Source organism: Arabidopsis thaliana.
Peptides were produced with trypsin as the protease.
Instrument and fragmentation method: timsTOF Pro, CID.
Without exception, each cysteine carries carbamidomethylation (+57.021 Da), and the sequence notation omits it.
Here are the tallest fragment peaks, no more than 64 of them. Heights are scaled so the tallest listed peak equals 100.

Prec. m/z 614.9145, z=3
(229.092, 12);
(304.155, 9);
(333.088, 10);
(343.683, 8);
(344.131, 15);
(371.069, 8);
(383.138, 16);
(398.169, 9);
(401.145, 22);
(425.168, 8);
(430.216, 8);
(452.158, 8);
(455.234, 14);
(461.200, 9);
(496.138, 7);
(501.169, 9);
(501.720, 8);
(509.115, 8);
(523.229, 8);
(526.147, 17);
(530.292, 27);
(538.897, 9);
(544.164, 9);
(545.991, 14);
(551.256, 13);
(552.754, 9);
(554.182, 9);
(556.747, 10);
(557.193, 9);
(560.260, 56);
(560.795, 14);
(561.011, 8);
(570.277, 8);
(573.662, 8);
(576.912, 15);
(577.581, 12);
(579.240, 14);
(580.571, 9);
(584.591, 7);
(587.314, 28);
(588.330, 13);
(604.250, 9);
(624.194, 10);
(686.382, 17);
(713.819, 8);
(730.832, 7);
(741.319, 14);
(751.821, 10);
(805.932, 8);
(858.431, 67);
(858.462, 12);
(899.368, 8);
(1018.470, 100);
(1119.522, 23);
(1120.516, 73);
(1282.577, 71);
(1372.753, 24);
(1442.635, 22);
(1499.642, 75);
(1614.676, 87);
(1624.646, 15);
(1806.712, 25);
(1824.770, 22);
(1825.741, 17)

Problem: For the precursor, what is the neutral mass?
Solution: 1841.722 Da, obtained as 3 × (m/z − 1.00728).

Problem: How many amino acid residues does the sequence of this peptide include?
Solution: Its length is 17 residues.

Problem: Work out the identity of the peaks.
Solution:
mz,ion
229.09,b3
333.09,internal-DGC
344.13,b4
383.14,b5-H2O
401.15,b5
530.29,y4
538.90,y14(3+)
551.26,y10-H2O(2+)
560.26,y10(2+)
570.28,y5-NH3
576.91,y15(3+)
587.31,y5
686.38,y6
741.32,y13-H2O(2+)
858.43,y8
1018.47,y9
1119.52,y10
1282.58,y11
1442.64,y12
1499.64,y13
1614.68,y14

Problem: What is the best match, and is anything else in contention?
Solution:
- GGNDGCYTCGDVGHFAR, probability 0.99